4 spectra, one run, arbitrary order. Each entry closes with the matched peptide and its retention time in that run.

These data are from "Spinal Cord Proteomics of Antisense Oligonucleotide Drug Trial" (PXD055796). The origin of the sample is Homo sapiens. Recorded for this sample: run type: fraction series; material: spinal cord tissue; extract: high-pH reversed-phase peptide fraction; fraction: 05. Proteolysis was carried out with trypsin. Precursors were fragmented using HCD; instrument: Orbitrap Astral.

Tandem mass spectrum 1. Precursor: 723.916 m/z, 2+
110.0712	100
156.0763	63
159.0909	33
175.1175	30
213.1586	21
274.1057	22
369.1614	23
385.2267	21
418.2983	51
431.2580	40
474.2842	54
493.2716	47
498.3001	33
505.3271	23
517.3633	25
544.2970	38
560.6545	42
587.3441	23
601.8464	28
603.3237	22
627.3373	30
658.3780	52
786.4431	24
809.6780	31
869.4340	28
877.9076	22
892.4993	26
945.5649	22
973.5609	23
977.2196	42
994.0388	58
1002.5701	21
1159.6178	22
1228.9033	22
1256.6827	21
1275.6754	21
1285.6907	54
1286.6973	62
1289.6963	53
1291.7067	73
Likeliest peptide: (+304.21)-LSPLEEWLR
Certainty: 0.99
Interpreted peaks: 159.0909 [immonium W], 175.1175 [y1], 418.2983 [b1], 474.2842 [y3], 505.3271 [b2], 603.3237 [y4], 973.5609 [b6], 1159.6178 [b7]
Retention time: 13.0 min

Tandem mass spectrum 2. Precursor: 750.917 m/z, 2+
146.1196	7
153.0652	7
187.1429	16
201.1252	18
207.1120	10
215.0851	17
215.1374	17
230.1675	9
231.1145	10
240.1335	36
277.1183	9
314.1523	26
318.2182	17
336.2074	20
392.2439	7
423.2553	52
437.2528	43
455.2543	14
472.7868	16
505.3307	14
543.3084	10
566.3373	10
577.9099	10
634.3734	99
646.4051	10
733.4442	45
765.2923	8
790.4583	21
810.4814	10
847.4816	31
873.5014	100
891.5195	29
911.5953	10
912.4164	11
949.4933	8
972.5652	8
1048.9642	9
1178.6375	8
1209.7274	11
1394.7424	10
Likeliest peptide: (+304.21)-SLEVGTVMTLF
Certainty: 0.99
Interpreted peaks: 392.2439 [b1], 505.3307 [b2], 634.3734 [b3], 733.4442 [b4], 790.4583 [b5], 873.5014 [b6-H2O], 891.5195 [b6], 972.5652 [b7-H2O]
Retention time: 16.0 min

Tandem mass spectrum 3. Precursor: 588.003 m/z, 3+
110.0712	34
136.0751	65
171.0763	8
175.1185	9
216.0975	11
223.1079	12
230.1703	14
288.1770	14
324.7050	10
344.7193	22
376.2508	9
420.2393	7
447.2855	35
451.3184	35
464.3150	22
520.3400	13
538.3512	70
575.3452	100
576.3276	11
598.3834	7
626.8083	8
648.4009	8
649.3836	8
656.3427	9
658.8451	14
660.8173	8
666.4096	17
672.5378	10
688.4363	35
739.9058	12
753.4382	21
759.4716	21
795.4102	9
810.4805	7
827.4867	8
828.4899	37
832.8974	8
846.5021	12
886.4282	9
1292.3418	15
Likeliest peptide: (+304.21)-AAQLASYSQSK(+304.21)
Certainty: 0.99
Interpreted peaks: 136.0751 [immonium Y], 216.0975 [int. SQ], 324.7050 [y3-H2O^2], 376.2508 [b1], 447.2855 [b2], 451.3184 [y1], 520.3400 [y2-H2O], 538.3512 [y2], 575.3452 [b3], 648.4009 [y3-H2O], 649.3836 [y3-NH3], 666.4096 [y3], 688.4363 [b4], 753.4382 [y4], 759.4716 [b5], 828.4899 [b6-H2O], 846.5021 [b6]
Retention time: 4.1 min

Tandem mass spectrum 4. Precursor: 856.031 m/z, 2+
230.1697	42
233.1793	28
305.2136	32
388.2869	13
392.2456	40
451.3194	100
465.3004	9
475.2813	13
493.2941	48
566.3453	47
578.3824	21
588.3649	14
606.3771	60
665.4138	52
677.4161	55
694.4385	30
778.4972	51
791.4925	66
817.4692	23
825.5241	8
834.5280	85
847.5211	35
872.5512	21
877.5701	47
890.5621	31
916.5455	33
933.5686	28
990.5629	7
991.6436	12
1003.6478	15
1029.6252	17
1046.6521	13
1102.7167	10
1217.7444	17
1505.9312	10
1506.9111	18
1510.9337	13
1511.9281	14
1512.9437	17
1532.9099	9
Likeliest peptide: (+304.21)-STLAR(+0.98)VIVDK(+304.21)
Certainty: 0.90
Interpreted peaks: 305.2136 [cleaved tag], 392.2456 [b1], 451.3194 [y1], 465.3004 [a2], 475.2813 [b2-H2O], 493.2941 [b2], 566.3453 [y2], 578.3824 [a3], 588.3649 [b3-H2O], 606.3771 [b3], 665.4138 [y3], 677.4161 [b4], 778.4972 [y4], 817.4692 [b5-NH3], 847.5211 [precursor-NH3^2], 877.5701 [y5], 916.5455 [b6-NH3], 933.5686 [b6], 1029.6252 [b7-NH3], 1046.6521 [b7]
Retention time: 8.8 min